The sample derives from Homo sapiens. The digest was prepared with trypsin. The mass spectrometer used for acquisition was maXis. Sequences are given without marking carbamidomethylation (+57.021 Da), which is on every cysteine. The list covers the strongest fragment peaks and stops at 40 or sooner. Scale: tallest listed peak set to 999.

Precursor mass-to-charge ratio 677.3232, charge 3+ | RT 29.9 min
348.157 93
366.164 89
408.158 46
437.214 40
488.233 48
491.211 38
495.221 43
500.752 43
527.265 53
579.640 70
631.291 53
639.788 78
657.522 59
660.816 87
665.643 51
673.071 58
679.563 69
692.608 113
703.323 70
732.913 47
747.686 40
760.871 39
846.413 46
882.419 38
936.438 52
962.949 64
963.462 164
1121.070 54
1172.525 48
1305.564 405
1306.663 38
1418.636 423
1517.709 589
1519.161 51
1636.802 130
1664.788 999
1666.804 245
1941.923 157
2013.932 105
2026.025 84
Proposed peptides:
- AYISMHSYSQHIVFPYS (confidence 0.55)
Neutral mass: 2028.948 Da
Assignments: 1664.79: b14, 1517.71: b13, 1418.64: b12, 1305.56: b11, 348.16: y3-H2O, 366.16: y3, 703.32: b6, 962.95: b16^2+, 495.22: y4-H2O